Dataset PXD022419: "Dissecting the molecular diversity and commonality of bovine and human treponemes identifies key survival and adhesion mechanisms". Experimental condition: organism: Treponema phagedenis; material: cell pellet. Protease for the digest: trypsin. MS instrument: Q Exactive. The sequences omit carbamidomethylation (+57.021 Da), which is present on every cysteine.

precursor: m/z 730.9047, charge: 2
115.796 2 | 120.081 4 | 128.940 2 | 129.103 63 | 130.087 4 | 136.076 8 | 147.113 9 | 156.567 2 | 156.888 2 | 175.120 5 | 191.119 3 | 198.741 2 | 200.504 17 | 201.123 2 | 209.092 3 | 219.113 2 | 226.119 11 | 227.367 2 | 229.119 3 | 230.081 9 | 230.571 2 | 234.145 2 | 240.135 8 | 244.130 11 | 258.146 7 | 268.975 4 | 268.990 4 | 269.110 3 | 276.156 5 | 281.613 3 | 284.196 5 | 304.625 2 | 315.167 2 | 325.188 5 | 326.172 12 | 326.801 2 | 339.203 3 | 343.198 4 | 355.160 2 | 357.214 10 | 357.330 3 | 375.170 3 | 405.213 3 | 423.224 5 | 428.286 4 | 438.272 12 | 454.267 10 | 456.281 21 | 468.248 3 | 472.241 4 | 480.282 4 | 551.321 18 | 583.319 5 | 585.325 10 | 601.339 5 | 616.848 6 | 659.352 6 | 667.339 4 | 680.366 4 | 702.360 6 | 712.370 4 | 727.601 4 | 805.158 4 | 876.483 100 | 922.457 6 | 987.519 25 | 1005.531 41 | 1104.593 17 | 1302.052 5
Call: IDKVEPVEKFEK
Est. probability: 0.99
Could also be: n/a
Mods: none
Elemental formula: C67H109N15O21
Calculated mass: 1459.7922 Da
Mass error: +1.8 ppm
Bonds covered: 9 of 11
Protein: AMP-binding enzyme (FUT82_16200, A0A0B7GZZ9)
Residues: 546-557
Measured neutral mass: 1459.795 Da
Order not shown by the fragments: I1-D2, P6-V7
Identified fragments:
y1: 147.113
y2: 276.156
y3: 423.224
y4: 551.321
y5: 680.366
y7: 876.483
y8: 1005.531
y9: 1104.593
y10++: 616.848
b2: 229.119
b3: 357.214
b4: 456.281
b5: 585.325
y1-H2O: 129.103
y1-NH3: 130.087
y2-H2O: 258.146
y3-H2O: 405.213
y8-H2O: 987.519
b3-H2O: 339.203
b4-H2O: 438.272
a2: 201.123
a4: 428.286
internal DK: 244.130
internal VEP: 326.172
internal DKV: 343.198
internal KVEP: 454.267
internal DKVE: 472.241
internal PVEKF: 601.339
F immonium: 120.081